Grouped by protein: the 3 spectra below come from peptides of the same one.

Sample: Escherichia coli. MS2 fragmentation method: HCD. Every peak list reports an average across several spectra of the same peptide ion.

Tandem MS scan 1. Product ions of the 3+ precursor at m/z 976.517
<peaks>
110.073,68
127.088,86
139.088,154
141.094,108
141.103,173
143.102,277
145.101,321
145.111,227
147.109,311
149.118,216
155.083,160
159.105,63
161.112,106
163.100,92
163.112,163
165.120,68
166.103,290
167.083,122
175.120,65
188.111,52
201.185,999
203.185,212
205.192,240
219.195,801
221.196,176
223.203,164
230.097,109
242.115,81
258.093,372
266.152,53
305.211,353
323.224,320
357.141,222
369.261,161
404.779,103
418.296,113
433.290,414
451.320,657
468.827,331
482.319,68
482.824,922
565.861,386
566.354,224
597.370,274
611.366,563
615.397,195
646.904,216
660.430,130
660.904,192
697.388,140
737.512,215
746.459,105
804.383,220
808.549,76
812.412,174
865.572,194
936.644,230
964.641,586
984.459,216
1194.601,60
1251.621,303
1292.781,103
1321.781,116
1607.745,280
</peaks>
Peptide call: (+304.21)-K(+304.21)AGVPC(+57.02)VPGSDGPLGDDMDK(+304.21)
Reliability: confident, 99%
Fragment matches: internal PGS (242.115), intact tag (305.211), internal PGSD (357.141), b1++ (369.261), b2++ (404.779), b3++ (433.290), y1 (451.320), b4++ (482.824), y2 (566.354), b6++ (611.366), b7++ (660.904), y3 (697.388), b1 (737.512), y13++ (804.383), b2 (808.549), y4 (812.412), b3 (865.572), a4 (936.644), b4 (964.641), y6 (984.459), y8 (1194.601), y9 (1251.621), y13 (1607.745)

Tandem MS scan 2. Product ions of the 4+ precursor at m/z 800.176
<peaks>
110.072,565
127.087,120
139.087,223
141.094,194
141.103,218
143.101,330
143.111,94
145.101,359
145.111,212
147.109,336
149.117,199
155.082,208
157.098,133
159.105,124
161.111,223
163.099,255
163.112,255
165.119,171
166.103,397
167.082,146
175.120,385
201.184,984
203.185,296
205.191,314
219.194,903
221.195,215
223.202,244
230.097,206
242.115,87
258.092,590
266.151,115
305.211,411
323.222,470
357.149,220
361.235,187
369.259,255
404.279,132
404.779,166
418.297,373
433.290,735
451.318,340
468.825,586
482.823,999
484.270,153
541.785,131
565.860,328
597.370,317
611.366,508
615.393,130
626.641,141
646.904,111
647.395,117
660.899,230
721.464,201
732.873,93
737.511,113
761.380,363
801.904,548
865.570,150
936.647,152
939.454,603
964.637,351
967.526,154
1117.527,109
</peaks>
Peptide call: (+304.21)-K(+304.21)AGVPC(+57.02)VPGSDGPLGDDMDK(+304.21)NR
Reliability: confident, 99%
Fragment matches: y1 (175.120), internal PGS (242.115), intact tag (305.211), y3++ (361.235), b1++ (369.259), b2++ (404.779), b3++ (433.290), b4++ (482.823), y5++ (484.270), y6++ (541.785), b6++ (611.366), y15+++ (626.641), b7++ (660.899), y3 (721.464), y10++ (732.873), b1 (737.511), y11++ (761.380), b3 (865.570), a4 (936.647), y15++ (939.454), b4 (964.637), y5 (967.526), y18++ (1117.527)

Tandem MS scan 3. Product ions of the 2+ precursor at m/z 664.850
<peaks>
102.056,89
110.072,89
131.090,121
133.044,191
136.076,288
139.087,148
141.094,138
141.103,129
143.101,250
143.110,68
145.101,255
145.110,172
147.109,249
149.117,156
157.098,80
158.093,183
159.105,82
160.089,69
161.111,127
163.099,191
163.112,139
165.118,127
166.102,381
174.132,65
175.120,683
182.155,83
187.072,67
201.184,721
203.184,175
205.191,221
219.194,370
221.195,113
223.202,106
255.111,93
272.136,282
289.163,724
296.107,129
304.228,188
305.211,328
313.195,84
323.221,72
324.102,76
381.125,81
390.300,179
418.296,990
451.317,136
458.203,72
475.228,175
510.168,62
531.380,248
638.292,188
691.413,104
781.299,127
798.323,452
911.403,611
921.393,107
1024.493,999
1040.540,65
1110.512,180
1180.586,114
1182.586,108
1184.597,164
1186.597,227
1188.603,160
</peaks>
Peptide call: (+304.21)-LIC(+57.02)YGENR
Reliability: confident, 99%
Fragment matches: Imm-E (102.056), Imm-C(cam) (133.044), Imm-Y (136.076), y1-NH3 (158.093), y1 (175.120), y2-NH3 (272.136), y2 (289.163), intact tag (305.211), internal C(+57.02)YG (381.125), a1 (390.300), b1 (418.296), y4-NH3 (458.203), y4 (475.228), internal C(+57.02)YGE (510.168), b2 (531.380), y5 (638.292), b3 (691.413), y6-NH3 (781.299), y6 (798.323), y7 (911.403), b6 (1040.540)

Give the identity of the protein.
Biotin carboxylase (accC, P24182).

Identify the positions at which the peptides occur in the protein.
KAGVPCVPGSDGPLGDDMDK (125-144), KAGVPCVPGSDGPLGDDMDKNR (125-146), LICYGENR (388-395).

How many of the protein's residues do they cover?
30 of 449 residues; coverage 7%.